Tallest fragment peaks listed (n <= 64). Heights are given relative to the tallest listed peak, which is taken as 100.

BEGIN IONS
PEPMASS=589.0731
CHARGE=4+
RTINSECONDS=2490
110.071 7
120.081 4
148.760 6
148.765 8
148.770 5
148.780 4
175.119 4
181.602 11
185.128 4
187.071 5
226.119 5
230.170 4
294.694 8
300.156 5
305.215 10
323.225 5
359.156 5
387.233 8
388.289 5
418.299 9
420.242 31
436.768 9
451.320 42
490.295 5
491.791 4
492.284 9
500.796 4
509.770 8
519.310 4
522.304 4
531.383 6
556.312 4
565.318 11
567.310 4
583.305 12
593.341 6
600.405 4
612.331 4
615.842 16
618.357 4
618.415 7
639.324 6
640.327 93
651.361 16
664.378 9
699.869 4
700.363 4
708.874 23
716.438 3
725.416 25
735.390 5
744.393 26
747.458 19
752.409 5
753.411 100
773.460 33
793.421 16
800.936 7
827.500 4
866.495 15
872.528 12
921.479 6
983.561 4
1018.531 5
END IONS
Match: [+304.2071]-N[+0.9840]YGILADATEQVGQHK[+304.2071]
ID confidence: high
Also possible: nothing close
Elemental formula: C91[13C]14H167N23[15N]4O33
Monoisotopic mass: 2352.2571 Da
Precursor mass error: +2.6 ppm
Bond coverage: 15 of 15
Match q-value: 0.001
Protein match: Apoptosis inhibitor 5 (Api5, O35841)
Residues: 10-25
Taxon: Mus musculus
Peak identities:
753.41 → b4+
640.33 → b3+
451.32 → y1+
773.46 → y4+
420.24 → b1+
744.39 → y11++
725.42 → a4+
708.87 → y10++
651.36 → y9++
615.84 → y8++
866.50 → b5+
872.53 → y5+
583.31 → b2+
565.32 → y7++
305.22 → cleaved tag
436.77 → y5++
492.28 → y6-NH3++
294.69 → y2++
387.23 → y4++
110.07 → Imm-H
800.94 → y12++
359.16 → internal TEQ
300.16 → internal LAD
187.07 → internal AD
500.80 → y6++
700.36 → y10-NH3++
556.31 → y7-H2O++
612.33 → a3+
983.56 → y6-NH3+
185.13 → internal LA
699.87 → y10-H2O++
716.44 → y3+

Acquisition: Organism: Mus musculus. The study develops a luminescence-based high-throughput assay for GLUT4 translocation and identifies a small-molecule insulin sensitizer that acts through Unc119 proteins, independently of PPAR. Proteomics samples were TMTpro 16-plex labelled, pooled and fractionated, so each run holds a mix of conditions. The peptides come from proteins digested with trypsin. The instrument was Orbitrap Eclipse, and the fragmentation method was HCD.